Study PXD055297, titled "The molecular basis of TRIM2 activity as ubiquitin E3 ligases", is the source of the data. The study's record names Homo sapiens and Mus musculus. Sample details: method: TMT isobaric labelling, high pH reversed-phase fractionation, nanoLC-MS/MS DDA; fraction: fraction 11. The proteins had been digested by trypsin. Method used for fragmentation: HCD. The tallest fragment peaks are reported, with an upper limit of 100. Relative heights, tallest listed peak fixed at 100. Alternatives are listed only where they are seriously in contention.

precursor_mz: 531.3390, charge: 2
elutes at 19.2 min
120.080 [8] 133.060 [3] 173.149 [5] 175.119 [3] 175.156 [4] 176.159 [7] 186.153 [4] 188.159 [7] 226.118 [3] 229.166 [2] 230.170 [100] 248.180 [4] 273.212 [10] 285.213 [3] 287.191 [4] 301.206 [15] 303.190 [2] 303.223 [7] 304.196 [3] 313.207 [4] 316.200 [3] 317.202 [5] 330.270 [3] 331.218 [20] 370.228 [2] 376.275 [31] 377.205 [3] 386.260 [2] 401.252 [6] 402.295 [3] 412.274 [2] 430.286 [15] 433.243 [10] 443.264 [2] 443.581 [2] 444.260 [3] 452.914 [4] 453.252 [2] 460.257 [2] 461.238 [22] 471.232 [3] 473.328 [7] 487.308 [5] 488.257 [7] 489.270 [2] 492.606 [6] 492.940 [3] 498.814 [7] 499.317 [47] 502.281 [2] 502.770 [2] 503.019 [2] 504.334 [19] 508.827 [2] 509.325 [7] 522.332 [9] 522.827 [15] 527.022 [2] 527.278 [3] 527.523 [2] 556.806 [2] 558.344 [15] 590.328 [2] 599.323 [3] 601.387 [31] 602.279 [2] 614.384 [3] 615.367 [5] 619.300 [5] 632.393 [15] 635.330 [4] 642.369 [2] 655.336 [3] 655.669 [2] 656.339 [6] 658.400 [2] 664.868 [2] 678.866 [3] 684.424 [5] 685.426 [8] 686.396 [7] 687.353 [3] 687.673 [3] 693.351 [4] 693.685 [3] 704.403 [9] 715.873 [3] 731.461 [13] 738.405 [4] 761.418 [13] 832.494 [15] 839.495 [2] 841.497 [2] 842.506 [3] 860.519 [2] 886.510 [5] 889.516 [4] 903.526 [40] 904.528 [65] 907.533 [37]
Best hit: [TMT6plex]-SLGAGAK[TMT6plex]
How sure: very likely, 95%
Elemental formula: C41[13C]8H86N10[15N]2O13
Theoretical neutral mass: 1060.6646 Da
Error: -1.1 ppm
Matched intensity: 29%
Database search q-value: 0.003
Precursor neutral mass: 1060.663 Da
Peptide ends: one end was not made by the enzyme
Residues the ladder does not order: none
Fragment annotation: 230.170 -> whole tag | 376.275 -> y1 | 504.334 -> y3 | 632.393 -> y5 | 522.827 -> parent-17^2+ | 430.286 -> b2 | 558.344 -> b4 | 522.332 -> parent-18^2+ | 686.396 -> b6 | 615.367 -> b5 | 317.202 -> b1 | 487.308 -> b3 | 402.295 -> a2 | 412.274 -> b2-18